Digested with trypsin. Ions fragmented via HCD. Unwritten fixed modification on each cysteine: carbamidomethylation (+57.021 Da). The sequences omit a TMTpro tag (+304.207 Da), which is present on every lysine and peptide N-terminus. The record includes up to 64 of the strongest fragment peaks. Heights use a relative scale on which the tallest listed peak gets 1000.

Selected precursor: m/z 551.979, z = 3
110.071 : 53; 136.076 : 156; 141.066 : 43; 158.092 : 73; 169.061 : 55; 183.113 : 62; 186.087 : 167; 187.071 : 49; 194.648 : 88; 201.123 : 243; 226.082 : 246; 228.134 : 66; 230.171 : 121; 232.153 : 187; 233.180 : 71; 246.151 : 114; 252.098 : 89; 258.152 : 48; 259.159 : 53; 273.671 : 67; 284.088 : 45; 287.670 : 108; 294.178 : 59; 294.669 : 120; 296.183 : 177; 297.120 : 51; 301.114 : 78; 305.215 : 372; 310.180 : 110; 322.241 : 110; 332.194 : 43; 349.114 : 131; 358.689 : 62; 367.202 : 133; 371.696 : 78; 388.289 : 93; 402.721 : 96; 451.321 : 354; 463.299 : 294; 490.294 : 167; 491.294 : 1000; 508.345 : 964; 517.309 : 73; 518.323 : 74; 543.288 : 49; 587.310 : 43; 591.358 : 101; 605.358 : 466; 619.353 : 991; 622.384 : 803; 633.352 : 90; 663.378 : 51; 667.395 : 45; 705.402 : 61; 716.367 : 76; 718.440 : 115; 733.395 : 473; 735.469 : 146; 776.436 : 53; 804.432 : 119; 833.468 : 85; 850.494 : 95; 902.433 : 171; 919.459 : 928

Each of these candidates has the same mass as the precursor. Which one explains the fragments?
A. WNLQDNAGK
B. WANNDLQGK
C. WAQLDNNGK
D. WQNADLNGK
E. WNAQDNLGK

D, sequence WQNADLNGK. Matched b and y fragment ions: 3 for A, 3 for B, 4 for C, 10 for D and 7 for E.

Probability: 99%
Fragment matches: 158.092 (internal-NA-CO); 186.087 (internal-NA); 187.071 (internal-AD); 228.134 (internal-LN); 301.114 (internal-NAD); 305.215 (cleaved tag); 451.321 (y1); 463.299 (a1); 491.294 (b1); 508.345 (y2); 591.358 (a2); 605.358 (y3-NH3); 619.353 (b2); 622.384 (y3); 705.402 (a3); 716.367 (b3-NH3); 718.440 (y4-NH3); 733.395 (b3); 735.469 (y4); 776.436 (a4); 804.432 (b4); 833.468 (y5-NH3); 850.494 (y5); 902.433 (b5-NH3); 919.459 (b5)